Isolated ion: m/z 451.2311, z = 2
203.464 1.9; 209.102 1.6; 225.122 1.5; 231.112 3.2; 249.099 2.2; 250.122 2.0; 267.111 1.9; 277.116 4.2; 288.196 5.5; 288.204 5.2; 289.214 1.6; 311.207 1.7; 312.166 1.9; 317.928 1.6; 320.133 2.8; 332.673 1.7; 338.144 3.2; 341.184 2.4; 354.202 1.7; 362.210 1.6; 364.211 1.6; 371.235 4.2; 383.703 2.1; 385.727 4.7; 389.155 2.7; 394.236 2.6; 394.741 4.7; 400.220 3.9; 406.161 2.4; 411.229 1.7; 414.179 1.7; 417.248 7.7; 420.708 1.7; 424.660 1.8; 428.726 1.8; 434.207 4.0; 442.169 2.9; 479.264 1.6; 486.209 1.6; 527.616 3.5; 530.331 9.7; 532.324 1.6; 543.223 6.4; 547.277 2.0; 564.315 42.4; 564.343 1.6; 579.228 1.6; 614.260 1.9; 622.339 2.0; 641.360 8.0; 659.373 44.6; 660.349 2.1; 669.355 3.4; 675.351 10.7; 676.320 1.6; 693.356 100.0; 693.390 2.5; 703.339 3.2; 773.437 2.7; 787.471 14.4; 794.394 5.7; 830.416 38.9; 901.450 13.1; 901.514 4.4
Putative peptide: AHEFELR
Confidence in the match: confident, 99%
Elemental formula: C40H60N12O12
Precursor mass error: +2.5 ppm
From protein: Imidazolonepropionase (hutI, Q579E7)
Organism: Brucella abortus
Order taken from the database: L6-R7
Peak annotations:
  288.204 y2
  417.248 y3
  564.315 y4
  693.356 y5
  830.416 y6
  209.102 b2
  338.144 b3
  614.260 b5
  400.220 y3-NH3
  547.277 y4-NH3
  675.351 y5-H2O
  676.320 y5-NH3
  320.133 b3-H2O
  901.450 precursor
  249.099 int. HE-H2O
  267.111 int. HE
  277.116 int. EF
  406.161 int. EFE
  414.179 int. HEF
  543.223 int. HEFE

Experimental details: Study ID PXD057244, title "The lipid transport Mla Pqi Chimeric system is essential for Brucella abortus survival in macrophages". The sample derives from Brucella abortus. Cleavage enzyme: trypsin. The spectra were recorded on timsTOF Pro.